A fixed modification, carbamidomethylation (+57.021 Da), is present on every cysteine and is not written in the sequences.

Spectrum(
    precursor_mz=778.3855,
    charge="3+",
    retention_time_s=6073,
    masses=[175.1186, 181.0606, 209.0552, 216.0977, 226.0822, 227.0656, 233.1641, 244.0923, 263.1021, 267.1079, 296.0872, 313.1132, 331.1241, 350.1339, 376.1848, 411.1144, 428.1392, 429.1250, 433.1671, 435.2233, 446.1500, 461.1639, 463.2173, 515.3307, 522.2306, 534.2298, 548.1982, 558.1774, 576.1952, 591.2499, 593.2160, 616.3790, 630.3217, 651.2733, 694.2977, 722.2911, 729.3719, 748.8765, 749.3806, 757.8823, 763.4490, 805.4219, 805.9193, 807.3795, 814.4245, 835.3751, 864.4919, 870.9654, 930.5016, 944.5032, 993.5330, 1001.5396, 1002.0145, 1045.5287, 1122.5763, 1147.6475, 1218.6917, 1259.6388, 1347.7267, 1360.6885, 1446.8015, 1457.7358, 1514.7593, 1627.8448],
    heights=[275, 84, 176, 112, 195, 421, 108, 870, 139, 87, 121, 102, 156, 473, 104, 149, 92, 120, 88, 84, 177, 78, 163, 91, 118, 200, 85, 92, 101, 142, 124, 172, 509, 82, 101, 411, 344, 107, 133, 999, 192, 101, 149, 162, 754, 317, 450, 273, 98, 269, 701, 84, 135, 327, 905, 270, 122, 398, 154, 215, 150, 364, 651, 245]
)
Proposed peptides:
#1 DQSDFILGPTHEETFTNLIR (0.99)
PTMs: none; Error: +0.5 ppm; Matched intensity: 78%; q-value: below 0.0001; Source protein: Proline--tRNA ligase (proS, Q8DSJ9); Protein positions: 100-119; Taxon: Streptococcus mutans; Observed mass: 2332.135 Da; Residues the ladder does not order: D1-Q2, N17-I19
Assignments: y1 at 175.12, y4 at 515.33, y5 at 616.38, y6 at 763.45, y7 at 864.49, y8 at 993.53, y9 at 1122.58, y10 at 1259.64, y10^2+ at 630.32, y11 at 1360.69, y12 at 1457.74, y12^2+ at 729.37, y13 at 1514.76, y13^2+ at 757.88, y14 at 1627.84, y14^2+ at 814.42, y15^2+ at 870.97, y16^2+ at 944.50, y17^2+ at 1002.01, y18^2+ at 1045.53, b2 at 244.09, b3 at 331.12, b4 at 446.15, b5 at 593.22, y13-H2O^2+ at 748.88, y14-H2O^2+ at 805.42, b2-H2O at 226.08, b2-NH3 at 227.07, b3-H2O at 313.11, b4-H2O at 428.14, b4-NH3 at 429.13, b5-NH3 at 576.20, a2 at 216.10, int DF at 263.10, int HE at 267.11, int SDF at 350.13, int DFI at 376.18, int SDFI at 463.22, y13-H2O^2+ M+1 at 749.38, y14-H2O^2+ M+1 at 805.92

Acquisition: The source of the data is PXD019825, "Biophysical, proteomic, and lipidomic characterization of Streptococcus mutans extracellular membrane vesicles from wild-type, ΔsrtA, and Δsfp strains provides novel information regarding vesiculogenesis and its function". The origin of the sample is Streptococcus mutans serotype C. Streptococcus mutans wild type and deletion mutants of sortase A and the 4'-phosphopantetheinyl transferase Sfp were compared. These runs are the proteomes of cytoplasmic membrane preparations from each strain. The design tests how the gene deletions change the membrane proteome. Experimental condition: material: cytoplasmic membrane; medium: Terleckyj defined medium; genotype: srtA deletion. Protein cleavage by trypsin. The instrument in this experiment was Q Exactive HF.